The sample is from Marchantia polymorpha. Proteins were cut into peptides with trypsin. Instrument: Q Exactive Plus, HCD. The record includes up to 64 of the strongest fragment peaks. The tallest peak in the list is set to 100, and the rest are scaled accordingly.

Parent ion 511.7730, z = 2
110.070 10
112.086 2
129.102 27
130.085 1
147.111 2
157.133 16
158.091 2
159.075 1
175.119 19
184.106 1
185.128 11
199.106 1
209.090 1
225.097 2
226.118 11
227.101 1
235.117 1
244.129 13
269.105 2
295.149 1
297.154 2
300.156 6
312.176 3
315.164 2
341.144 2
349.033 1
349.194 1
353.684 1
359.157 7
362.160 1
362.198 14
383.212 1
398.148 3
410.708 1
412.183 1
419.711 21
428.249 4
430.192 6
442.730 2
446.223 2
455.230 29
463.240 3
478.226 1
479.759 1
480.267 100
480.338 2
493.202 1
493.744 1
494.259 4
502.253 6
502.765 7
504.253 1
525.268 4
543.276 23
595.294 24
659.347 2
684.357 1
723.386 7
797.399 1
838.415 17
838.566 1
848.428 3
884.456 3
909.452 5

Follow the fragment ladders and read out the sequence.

At charge 2+, a precursor m/z of 511.7730 gives a neutral mass of 1021.531 Da.

Take water plus a proton (19.018) as the start and read the y series from the C-terminus:
y1 175.119: +156.101 = R
y2 312.176: +137.057 = H
y3 383.212: +71.036 = A
y4 480.267: +97.055 = P
y5 595.294: +115.027 = D
y6 723.386: +128.092 = K
y7 838.415: +115.029 = D
y8 909.452: +71.037 = A
End of the y ladder to MH+: 113.09 = L/I

With a proton (1.007) as the starting point, the b ladder from the N-terminus reads:
b2 185.128: +184.121 = a gap consistent with A + L/I
b3 300.156: +115.028 = D
b4 428.249: +128.093 = K
b5 543.276: +115.027 = D
b 848.428: +305.152 = a stretch of undetermined residues
Whole peptide (MH+, less water) minus the last b ion: 156.10 = R

LADKDPAHR is the matched peptide, and its calculated mass is 1021.530 Da. These steps cannot tell L from I.

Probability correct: 99%
Peak labels:
- 175.119: y1 +R
- 312.176: y2 +H
- 383.212: y3 +A
- 480.267: y4 +P
- 595.294: y5 +D
- 723.386: y6 +K
- 362.198: y6 2+
- 838.415: y7 +D
- 419.711: y7 2+
- 909.452: y8 +A
- 455.230: y8 2+
- 185.128: b2 +LA
- 300.156: b3 +D
- 428.249: b4 +K
- 543.276: b5 +D
- 848.428: b8 +PAH
- 158.091: y1-NH3
- 295.149: y2-NH3
- 463.240: y4-NH3
- 353.684: y6-NH3 2+
- 410.708: y7-H2O 2+
- 446.223: y8-H2O 2+
- 525.268: b5-H2O
- 157.133: a2
- 502.765: p-H2O 2+
- 244.129: DK internal
- 315.164: ADK internal
- 359.157: DKD internal
- 430.192: ADKD internal
- 110.070: imm. H
- 112.086: imm. R-NH3